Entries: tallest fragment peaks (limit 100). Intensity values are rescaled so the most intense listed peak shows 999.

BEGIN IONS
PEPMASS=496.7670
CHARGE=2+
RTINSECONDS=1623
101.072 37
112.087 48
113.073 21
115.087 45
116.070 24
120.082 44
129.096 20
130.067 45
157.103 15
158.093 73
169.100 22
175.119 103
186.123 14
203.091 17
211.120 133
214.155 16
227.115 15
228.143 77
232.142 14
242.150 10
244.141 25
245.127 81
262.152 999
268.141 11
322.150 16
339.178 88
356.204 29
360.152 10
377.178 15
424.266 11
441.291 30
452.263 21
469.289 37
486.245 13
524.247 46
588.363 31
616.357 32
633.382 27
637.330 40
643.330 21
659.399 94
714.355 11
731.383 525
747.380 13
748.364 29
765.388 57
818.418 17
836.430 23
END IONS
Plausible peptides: {"ARQIFDSR": "99%"}
Chemical formula: C42H69N15O13 | Precursor mass error: -0.5 ppm | Bonds covered: 6 of 7 | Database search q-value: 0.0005 | Neutral mass: 991.519 Da | Residues the ladder does not order: A1-R2
Peaks accounted for:
m/z 101.07: immonium Q
m/z 112.09: immonium R-NH3
m/z 120.08: immonium F
m/z 158.09: y1-NH3
m/z 175.12: y1
m/z 211.12: b2-NH3
m/z 214.16: internal QI-CO
m/z 228.14: b2
m/z 242.15: internal QI
m/z 244.14: y2-H2O
m/z 245.13: y2-NH3
m/z 262.15: y2
m/z 339.18: b3-NH3
m/z 356.20: b3
m/z 360.15: y3-NH3
m/z 377.18: y3
m/z 441.29: a4
m/z 452.26: b4-NH3
m/z 469.29: b4
m/z 524.25: y4
m/z 588.36: a5
m/z 616.36: b5
m/z 637.33: y5
m/z 714.36: b6-NH3
m/z 731.38: b6
m/z 747.38: y6-H2O
m/z 748.36: y6-NH3
m/z 765.39: y6
m/z 818.42: b7

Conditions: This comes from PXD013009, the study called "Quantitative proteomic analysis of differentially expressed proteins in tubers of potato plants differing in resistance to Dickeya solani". In terms of species, the sample is from Solanum tuberosum. Conditions of this sample: material: tuber tissue. The proteins had been digested by trypsin. Note that the instrument was Q Exactive.